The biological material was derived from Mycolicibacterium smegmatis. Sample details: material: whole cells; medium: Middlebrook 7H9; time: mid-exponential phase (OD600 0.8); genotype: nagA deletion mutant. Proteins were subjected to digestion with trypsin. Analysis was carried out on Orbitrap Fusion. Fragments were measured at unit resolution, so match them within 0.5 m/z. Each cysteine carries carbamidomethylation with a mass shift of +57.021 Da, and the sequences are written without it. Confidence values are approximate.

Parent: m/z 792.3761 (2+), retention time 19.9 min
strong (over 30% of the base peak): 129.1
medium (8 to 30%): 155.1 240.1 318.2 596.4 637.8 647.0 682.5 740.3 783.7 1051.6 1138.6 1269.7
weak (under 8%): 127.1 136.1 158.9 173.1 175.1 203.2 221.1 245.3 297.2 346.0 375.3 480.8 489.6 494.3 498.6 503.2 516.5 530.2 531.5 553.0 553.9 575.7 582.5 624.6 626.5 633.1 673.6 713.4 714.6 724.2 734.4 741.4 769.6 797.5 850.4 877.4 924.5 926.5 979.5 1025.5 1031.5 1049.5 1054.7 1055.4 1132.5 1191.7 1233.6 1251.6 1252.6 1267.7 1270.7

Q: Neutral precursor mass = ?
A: 1582.738 Da, which is the difference m/z − 1.00728 multiplied by 2.

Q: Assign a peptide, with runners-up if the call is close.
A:
  GEKPFTHEQHTATT, very high

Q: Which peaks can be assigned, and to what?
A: {"203.2": "y(2)-H2O", "221.1": "y(2)", "297.2": "b(3)-H2O", "375.3": "y(4)-H2O", "530.2": "y(5)", "531.5": "a(5)", "596.4": "b(10)++", "637.8": "b(11)-H2O++", "647.0": "b(11)++", "682.5": "b(12)++", "783.7": "precursor-H2O++", "797.5": "b(7)", "924.5": "y(8)", "926.5": "b(8)", "1025.5": "y(9)", "1054.7": "b(9)", "1191.7": "b(10)", "1251.6": "y(11)-H2O", "1252.6": "y(11)-NH3", "1269.7": "y(11)", "1270.7": "y(11) 13C"}

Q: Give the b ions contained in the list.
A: b7, b8, b9, b10, b11 and b12.

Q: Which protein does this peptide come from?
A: Catalase (MSMEI_6052, I7FUD1), residues 284 to 297.

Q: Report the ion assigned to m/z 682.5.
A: The peak at m/z 682.5 is the ion b(12)++, which here means the first 12 residues (GEKPFTHEQHTA), charge 2+.